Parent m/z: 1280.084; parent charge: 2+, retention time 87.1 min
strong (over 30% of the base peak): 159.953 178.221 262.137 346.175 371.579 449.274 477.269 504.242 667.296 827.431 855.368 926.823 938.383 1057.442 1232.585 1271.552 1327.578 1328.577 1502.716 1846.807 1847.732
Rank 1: VTYLVHNFEEGGGVAMGMYNQDK (prob. 90%)
PTMs: none
Theoretical neutral mass: 2558.1570 Da
Matched intensity: 75%
Backbone bonds with an ion: 9 of 22
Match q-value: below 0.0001
Protein: Isocitrate dehydrogenase [NADP] cytoplasmic (IDH1, O75874)
Location: 165-187
Observed mass: 2558.153 Da
Residues the ladder does not order: V1-L4, V5-H6, F8-E10, G11-V14, A15-M16, G17-M18, N20-Q21, D22-K23
Labelled peaks:
- 262.137: y2+
- 346.175: b3-H2O+
- 449.274: a4+
- 477.269: b4+
- 504.242: y4+
- 667.296: y5+
- 827.431: b7+
- 855.368: y7+
- 1057.442: y9+
- 1232.585: b10+
- 1271.552: parent-NH3++
- 1327.578: y13+
- 1328.577: y13+ isotope
- 1502.716: b14+
- 1846.807: y17+

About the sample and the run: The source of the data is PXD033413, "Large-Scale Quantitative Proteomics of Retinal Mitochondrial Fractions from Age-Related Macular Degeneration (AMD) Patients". Sample source (organism): Homo sapiens. Recorded for this sample: material: retinal pigment epithelium, organelle-enriched fraction; clinical group: no AMD (Minnesota Grading System stage 1). Proteins were subjected to digestion with trypsin. Spectrometer: Orbitrap Fusion Lumos.